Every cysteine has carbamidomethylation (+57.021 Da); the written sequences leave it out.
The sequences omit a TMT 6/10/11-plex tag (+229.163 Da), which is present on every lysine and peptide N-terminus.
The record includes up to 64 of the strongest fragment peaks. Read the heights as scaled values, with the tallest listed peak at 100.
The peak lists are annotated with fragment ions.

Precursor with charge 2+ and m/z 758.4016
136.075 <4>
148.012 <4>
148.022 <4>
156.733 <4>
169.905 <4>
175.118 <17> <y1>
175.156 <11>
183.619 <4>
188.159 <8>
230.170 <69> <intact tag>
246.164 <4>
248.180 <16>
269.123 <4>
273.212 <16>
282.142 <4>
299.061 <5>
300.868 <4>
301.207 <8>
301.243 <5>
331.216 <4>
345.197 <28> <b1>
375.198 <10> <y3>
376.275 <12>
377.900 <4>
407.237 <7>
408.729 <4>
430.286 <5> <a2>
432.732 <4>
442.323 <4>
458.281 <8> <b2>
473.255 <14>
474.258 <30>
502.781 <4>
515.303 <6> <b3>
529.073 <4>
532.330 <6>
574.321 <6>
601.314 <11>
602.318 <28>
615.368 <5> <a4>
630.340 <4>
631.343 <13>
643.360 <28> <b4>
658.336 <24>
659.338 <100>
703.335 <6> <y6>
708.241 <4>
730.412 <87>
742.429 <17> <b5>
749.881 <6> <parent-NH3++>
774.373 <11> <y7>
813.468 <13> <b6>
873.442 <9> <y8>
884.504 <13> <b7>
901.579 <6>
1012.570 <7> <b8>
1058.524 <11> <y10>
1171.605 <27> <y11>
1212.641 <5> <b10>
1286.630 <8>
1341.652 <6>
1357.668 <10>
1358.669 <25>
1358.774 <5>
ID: DLGQVAAQEAER
Est. probability: 99%
PTMs: only the fixed ones | Formula: C60[13C]4H107N18[15N]O23 | Precursor error: -0.3 ppm | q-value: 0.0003 | Protein: Methylthioribose-1-phosphate isomerase (Mri1, Q9CQT1) | Location: 102-113 | Taxon: Mus musculus | Neutral mass: 1514.789 Da | Residues whose order the peaks leave open: none

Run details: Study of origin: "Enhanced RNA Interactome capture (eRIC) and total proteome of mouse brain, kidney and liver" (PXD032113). Taxon: Mus musculus. Organ cryosections UV-crosslinked (254 nm) or not, lysed, poly(A) RNPs captured on LNA2.T beads and RNase-eluted; SP3 digestion, TMT10plex labelling, high-pH fractionation; nano-LC C18 on Orbitrap Fusion Lumos, positive DDA. Experimental condition: strain: C57BL/6J; genotype: wild type. Protein digestion was performed with trypsin. Measurements were performed with Orbitrap Fusion Lumos as the instrument.